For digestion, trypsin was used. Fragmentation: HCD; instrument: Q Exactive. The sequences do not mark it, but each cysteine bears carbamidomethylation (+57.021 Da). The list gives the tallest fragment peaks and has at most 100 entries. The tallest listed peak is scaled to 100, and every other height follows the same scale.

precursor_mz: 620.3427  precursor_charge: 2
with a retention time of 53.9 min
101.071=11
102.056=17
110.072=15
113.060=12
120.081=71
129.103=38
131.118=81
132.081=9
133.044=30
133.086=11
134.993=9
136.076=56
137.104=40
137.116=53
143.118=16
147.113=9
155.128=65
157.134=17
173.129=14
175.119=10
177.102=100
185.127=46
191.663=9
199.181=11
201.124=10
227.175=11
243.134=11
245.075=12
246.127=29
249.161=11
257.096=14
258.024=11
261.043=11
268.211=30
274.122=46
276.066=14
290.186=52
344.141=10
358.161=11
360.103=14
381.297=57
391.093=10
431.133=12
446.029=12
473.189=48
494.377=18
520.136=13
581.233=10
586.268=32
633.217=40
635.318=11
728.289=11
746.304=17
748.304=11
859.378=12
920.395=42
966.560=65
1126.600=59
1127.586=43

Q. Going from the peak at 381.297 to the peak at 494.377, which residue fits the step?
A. That is a gap of 113.080, so it matches leucine or isoleucine (L/I) (residue mass 113.084).

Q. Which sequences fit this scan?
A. {"ICDDELILIK[Label:13C(6)15N(2)]": "99%"}

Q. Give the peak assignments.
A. 102.056 [imm(E)], 133.044 [imm(C(cam))], 137.116 [y_1-H2O], 155.128 [y_1], 246.127 [a_2], 268.211 [y_2], 274.122 [b_2], 358.161 [int(DEL)], 360.103 [int(DDE)], 381.297 [y_3], 391.093 [int(CDD)], 473.189 [int(DDEL)], 494.377 [y_4], 520.136 [int(CDDE)], 633.217 [b_5], 728.289 [b_6-H2O], 746.304 [b_6], 859.378 [b_7], 966.560 [y_8], 1126.600 [y_9]

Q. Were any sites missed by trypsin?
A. No missed cleavages.

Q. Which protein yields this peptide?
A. T-complex protein 1 subunit alpha (TCP1, P17987, Homo sapiens), residues 356 to 365.

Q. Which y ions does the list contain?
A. y1, y2, y3, y4, y8 and y9.

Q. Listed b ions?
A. b2, b5, b6 and b7.